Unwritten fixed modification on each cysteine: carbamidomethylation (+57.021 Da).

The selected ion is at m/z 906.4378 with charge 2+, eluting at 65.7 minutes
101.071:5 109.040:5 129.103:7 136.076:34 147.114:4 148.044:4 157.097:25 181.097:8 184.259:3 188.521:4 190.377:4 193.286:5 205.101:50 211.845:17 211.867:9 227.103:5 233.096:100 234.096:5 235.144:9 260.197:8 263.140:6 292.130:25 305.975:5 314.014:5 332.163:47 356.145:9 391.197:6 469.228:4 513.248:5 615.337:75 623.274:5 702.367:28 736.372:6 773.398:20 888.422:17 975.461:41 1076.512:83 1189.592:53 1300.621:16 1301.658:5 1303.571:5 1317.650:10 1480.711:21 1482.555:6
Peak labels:
y1 +K: 147.114
y2 +L: 260.197
y5 +PEE: 615.337
y6 +S: 702.367
y7 +A: 773.398
y8 +D: 888.422
y9 +S: 975.461
y10 +T: 1076.512
y11 +L: 1189.592
y12 +Q: 1317.650
y13 +Y: 1480.711
b2 +TM: 233.096
b3 +V: 332.163
b5 +YQ: 623.274
b6 +L: 736.372
y1-H2O: 129.103
y12-NH3: 1300.621
a2: 205.101
internal PE: 227.103
internal VY-CO: 235.144
internal VY: 263.140
internal YQ: 292.130
internal PEE: 356.145
internal VYQ: 391.197
internal PEEL: 469.228
immonium Q: 101.071
immonium Y: 136.076
Candidate: TMVYQLTSDASPEELK
Chance of being right: 99%
Modifications: none
Chemical formula: C78H126N18O29S
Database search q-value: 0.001
Protein: Spore coat protein, manganese catalase (cotD, Q181Y5)
Observed mass: 1810.861 Da
Termini: one end was not made by the enzyme

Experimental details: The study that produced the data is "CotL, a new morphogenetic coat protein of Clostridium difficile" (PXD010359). Sample source (organism): Clostridioides difficile 630. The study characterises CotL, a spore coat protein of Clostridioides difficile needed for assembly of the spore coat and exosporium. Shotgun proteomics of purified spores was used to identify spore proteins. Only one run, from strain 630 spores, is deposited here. The sample: strain: 630; material: spores; extract: total spore proteins, urea 8 M. Protease for the digest: trypsin. Instrument: Q Exactive HF (fragmentation by HCD).